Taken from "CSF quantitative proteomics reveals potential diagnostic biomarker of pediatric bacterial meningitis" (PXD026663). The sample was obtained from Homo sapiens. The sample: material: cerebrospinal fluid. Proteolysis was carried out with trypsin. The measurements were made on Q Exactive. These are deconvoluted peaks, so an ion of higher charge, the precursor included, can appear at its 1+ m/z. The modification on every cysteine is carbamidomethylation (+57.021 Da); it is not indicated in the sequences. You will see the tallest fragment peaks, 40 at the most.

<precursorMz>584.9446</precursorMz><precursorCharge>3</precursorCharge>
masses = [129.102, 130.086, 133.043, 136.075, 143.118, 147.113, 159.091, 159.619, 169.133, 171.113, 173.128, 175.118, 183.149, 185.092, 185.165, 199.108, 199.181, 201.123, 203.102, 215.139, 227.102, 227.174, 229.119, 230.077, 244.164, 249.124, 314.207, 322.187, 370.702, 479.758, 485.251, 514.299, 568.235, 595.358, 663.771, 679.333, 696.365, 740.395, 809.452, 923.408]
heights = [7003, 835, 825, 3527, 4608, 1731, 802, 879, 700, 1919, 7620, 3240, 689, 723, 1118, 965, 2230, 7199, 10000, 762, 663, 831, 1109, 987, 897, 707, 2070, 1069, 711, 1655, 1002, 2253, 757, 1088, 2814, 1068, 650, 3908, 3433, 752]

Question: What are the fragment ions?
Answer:
175.118: y1+
322.187: y2+
485.251: y3+
679.333: y5+
923.408: y7+
663.771: y12++
201.123: b2+
314.207: b3+
173.128: a2+
230.077: GGD internal
136.075: immonium Y

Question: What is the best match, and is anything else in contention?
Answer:
#1 SLLLGGDSSEDGHYFR - secure, 99%

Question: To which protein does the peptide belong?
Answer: Pappalysin-2 (PAPPA2, Q9BXP8), residues 405 to 420.

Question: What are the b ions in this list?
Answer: b2 and b3.

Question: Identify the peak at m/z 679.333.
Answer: m/z 679.333: y5+, the last 5 residues (GHYFR), charge 1+.